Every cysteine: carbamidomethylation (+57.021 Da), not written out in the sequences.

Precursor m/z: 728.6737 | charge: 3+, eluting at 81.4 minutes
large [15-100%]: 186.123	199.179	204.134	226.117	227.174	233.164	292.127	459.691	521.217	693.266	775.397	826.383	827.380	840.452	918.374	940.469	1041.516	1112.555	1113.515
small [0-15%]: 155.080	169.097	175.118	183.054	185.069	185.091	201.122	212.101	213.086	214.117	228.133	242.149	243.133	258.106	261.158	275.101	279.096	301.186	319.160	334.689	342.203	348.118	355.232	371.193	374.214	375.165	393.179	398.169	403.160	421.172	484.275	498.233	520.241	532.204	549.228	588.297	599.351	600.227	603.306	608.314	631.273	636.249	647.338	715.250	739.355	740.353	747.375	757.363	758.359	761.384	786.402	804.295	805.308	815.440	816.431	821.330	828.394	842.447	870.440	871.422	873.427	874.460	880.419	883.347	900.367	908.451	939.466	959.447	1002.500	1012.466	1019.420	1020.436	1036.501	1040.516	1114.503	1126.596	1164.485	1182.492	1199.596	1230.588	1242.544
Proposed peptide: ILQEYQVQYTPQGDSDDGK
Certainty: 0.99
Monoisotopic mass: 2183.0019 Da
Mass error: -1.2 ppm
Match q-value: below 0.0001
Taxon: Mus musculus
Peak labels: 186.123 is y(2)-H2O, 199.179 is a(2), 204.134 is y(2), 227.174 is b(2), 319.160 is y(3), 355.232 is b(3), 371.193 is int. LQE, 398.169 is int. PQGD, 403.160 is int. QEY-H2O, 421.172 is int. QEY, 459.691 is y(9)++, 484.275 is b(4), 520.241 is int. EYQV, 521.217 is y(5), 549.228 is int. QEYQ, 600.227 is int. PQGDSD, 636.249 is y(6), 647.338 is b(5), 693.266 is y(7), 758.359 is b(6)-NH3, 775.397 is b(6), 804.295 is y(8)-NH3, 821.330 is y(8), 874.460 is b(7), 900.367 is y(9)-H2O, 918.374 is y(9), 1019.420 is y(10), 1164.485 is y(11)-H2O, 1182.492 is y(11)

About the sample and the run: The biological material was derived from Mus musculus. Sample conditions: treatment: proximity labeling with Lamp1 bait. Digestion enzyme: trypsin. Data were collected with HCD fragmentation on Q Exactive.